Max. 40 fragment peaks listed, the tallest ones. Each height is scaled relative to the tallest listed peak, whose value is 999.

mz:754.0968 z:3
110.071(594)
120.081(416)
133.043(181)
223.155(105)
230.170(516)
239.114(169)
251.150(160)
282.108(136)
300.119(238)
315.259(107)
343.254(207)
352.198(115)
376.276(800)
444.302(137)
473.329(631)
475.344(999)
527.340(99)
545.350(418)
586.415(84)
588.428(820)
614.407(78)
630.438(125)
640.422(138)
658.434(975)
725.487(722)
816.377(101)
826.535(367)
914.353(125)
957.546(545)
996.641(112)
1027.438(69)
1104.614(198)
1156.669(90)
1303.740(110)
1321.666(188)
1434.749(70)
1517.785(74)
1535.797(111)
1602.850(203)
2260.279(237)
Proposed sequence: [TMT6plex]-LTTLPSDFC[Carbamidomethyl]GLTHLVK[TMT6plex]
Conf.: 0.99
Mods: a TMT 6/10/11-plex tag on the N-terminus, carbamidomethylation on C9 and a TMT 6/10/11-plex tag on K16 | Calculated mass: 2259.2703 Da | Intensity explained: 91% | Backbone bonds with an ion: 13 of 15 | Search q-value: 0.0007 | Residues the ladder does not order: P5-D7
Peak annotations:
110.071(594) "immonium H"
120.081(416) "immonium F"
133.043(181) "immonium C(cam)"
223.155(105) "HL-CO internal"
230.170(516) "cleaved tag"
239.114(169) "TH internal"
251.150(160) "HL internal"
282.108(136) "PSD-H2O internal"
300.119(238) "PSD internal"
315.259(107) "a_1"
343.254(207) "b_1"
352.198(115) "LTH internal"
376.276(800) "y_1"
444.302(137) "b_2"
473.329(631) "?"
475.344(999) "y_2"
527.340(99) "b_3-H2O"
545.350(418) "b_3"
586.415(84) "?"
588.428(820) "y_3"
614.407(78) "?"
630.438(125) "a_4"
640.422(138) "b_4-H2O"
658.434(975) "b_4"
725.487(722) "y_4"
816.377(101) "?"
826.535(367) "y_5"
914.353(125) "?"
957.546(545) "b_7"
996.641(112) "y_7"
1027.438(69) "?"
1104.614(198) "b_8"
1156.669(90) "y_8"
1303.740(110) "y_9"
1321.666(188) "b_10"
1434.749(70) "b_11"
1517.785(74) "b_12-H2O"
1535.797(111) "b_12"
1602.850(203) "y_12"
2260.279(237) "precursor"

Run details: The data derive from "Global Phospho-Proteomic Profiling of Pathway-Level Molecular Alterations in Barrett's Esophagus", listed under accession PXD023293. Taxonomy: Homo sapiens. Recorded for this sample: material: esophageal biopsy; multiplexed: Barrett's esophagus, paired adjacent normal and non-Barrett's control biopsies. The proteins had been digested by trypsin. The data come from Q Exactive HF-X. Multiply charged fragments may be listed at their singly charged m/z, since the data were charge-deconvoluted.